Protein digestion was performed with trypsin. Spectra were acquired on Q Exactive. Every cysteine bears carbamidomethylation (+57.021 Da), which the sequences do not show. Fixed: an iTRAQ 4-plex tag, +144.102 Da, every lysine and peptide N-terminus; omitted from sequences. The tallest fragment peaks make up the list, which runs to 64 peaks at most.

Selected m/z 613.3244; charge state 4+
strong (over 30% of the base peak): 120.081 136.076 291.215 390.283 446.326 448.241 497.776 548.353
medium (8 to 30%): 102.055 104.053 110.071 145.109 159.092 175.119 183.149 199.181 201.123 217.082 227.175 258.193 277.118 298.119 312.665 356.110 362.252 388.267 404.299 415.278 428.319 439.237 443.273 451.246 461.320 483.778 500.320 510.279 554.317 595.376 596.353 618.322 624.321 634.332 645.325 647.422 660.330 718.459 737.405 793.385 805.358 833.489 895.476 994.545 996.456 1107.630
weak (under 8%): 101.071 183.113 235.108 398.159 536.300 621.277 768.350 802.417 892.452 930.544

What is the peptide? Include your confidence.
N(+0.98)LHNITGVLMTDSDFVSAVK (90%) / NLHN(+0.98)ITGVLMTDSDFVSAVK (5%)

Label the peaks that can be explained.
104.053 → immonium M
110.071 → immonium H
120.081 → immonium F
145.109 → cleaved tag
217.082 → TD internal
291.215 → y(1)
312.665 → b(4)^2
390.283 → y(2)
439.237 → b(7)-18^2
448.241 → b(7)^2
461.320 → y(3)
497.776 → b(8)^2
510.279 → b(3)
548.353 → y(4)
554.317 → b(9)^2
624.321 → b(4)
647.422 → y(5)
737.405 → b(5)
895.476 → b(7)
994.545 → b(8)
1107.630 → b(9)

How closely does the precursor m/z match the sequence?
Compared with the calculated m/z (613.3264), the error amounts to -3.3 ppm.

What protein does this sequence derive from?
A-kinase anchor protein 4 (Akap4, Q60662), residues 388 to 407 (not unique: other genes encoding it, 1).

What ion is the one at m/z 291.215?
Peak at m/z 291.215, assigned y(1): the last residue (K), charge 1+.

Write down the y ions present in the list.
y1, y2, y3, y4 and y5.